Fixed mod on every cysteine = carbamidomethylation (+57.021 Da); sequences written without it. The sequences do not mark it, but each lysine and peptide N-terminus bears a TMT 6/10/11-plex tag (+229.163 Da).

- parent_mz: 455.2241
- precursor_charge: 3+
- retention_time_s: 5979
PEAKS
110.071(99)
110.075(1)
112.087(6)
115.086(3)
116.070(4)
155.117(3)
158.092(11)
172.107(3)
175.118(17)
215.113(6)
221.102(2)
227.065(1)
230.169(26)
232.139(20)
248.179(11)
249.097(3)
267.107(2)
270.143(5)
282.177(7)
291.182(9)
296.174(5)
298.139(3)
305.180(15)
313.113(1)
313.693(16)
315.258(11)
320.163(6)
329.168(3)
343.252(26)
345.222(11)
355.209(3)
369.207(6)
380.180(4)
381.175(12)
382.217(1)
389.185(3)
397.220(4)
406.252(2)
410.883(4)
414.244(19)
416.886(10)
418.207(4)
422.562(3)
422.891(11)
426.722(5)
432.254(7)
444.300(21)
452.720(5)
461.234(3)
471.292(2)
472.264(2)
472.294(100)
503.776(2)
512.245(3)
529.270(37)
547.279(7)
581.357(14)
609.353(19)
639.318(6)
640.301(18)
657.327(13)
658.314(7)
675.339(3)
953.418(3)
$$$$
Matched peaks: 110.071: Imm-H | 112.087: Imm-R-NH3 | 158.092: y1-NH3 | 175.118: y1 | 215.113: y2-NH3 | 230.169: tag ion | 232.139: y2 | 249.097: internal EH-H2O | 267.107: internal EH | 296.174: b3-H2O^2 | 305.180: b3^2 | 315.258: a1 | 329.168: y6-H3PO4^2 | 343.252: b1 | 345.222: y3 | 369.207: b4^2 | 414.244: y4-H3PO4 | 418.207: b5-NH3^2 | 422.562: prec-H3PO4^3 | 426.722: b5^2 | 444.300: a2 | 461.234: b6-H3PO4^2 | 472.294: b2 | 529.270: y5-H3PO4 | 581.357: a3 | 609.353: b3 | 657.327: y6-H3PO4
Interpretation: LEHQDS(+79.97)LGR
P(correct): 0.99
Other candidates: n/a
PTMs: phosphorylation on S6
Chemical formula: C51[13C]4H92N16[15N]O21P
Calculated monoisotopic mass: 1362.6496 Da
Mass error: +0.6 ppm
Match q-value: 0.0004
Protein: Uncharacterized protein (CHLRE_16g680342v5, A0A2K3CVY4)
Residues: 557-565
Protein's organism: Chlamydomonas reinhardtii
Precursor neutral mass: 1362.650 Da
Order taken from the database: none

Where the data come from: The sample originates from Chlamydomonas reinhardtii. Conditions of this sample: method: TMT 6-plex, Q Exactive Plus. Proteins were proteolysed with trypsin. The spectra were recorded with HCD fragmentation.